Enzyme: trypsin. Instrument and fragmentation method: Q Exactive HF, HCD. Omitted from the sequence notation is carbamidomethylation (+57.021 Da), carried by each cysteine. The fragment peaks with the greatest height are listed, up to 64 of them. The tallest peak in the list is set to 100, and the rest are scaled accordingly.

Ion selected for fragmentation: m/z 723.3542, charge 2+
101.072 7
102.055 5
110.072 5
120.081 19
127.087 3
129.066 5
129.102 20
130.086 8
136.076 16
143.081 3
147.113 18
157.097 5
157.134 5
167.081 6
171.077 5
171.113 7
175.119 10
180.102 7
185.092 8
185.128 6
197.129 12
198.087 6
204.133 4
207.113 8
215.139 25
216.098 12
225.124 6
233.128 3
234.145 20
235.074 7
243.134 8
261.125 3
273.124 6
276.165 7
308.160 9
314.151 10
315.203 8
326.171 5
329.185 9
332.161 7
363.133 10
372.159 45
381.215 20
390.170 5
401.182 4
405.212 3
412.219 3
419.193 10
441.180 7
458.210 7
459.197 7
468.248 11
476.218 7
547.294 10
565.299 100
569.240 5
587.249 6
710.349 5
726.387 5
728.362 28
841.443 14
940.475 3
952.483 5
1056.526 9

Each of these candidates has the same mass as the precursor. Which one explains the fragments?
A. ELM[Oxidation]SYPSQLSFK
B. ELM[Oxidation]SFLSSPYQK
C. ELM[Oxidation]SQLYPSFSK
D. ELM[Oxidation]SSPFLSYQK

Option C: ELM[Oxidation]SQLYPSFSK. Matched b and y ion counts: 5 for A, 4 for B, 9 for C and 4 for D.

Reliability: 0.99
Fragment ions: 101.072 -> Imm-Q, 102.055 -> a1, 120.081 -> Imm-F, 129.102 -> y1-H2O, 130.086 -> y1-NH3, 136.076 -> Imm-Y, 147.113 -> y1, 157.097 -> PS-CO internal, 167.081 -> PS-H2O internal, 185.092 -> PS internal, 198.087 -> SQ-H2O internal, 215.139 -> a2, 216.098 -> SQ internal, 225.124 -> b2-H2O, 234.145 -> y2, 235.074 -> M[Oxidation]S internal, 243.134 -> b2, 261.125 -> LM[Oxidation] internal, 314.151 -> PSF-H2O internal, 326.171 -> b3-CH4SO, 329.185 -> SQL internal, 332.161 -> PSF internal, 363.133 -> M[Oxidation]SQ internal, 372.159 -> b3-H2O, 381.215 -> y3, 390.170 -> b3, 405.212 -> QLY internal, 412.219 -> y7-H2O(2+), 419.193 -> PSFS internal, 468.248 -> y4, 476.218 -> LM[Oxidation]SQ internal, 565.299 -> y5, 587.249 -> b5-H2O, 710.349 -> y6-H2O, 728.362 -> y6, 841.443 -> y7, 952.483 -> y8-NH3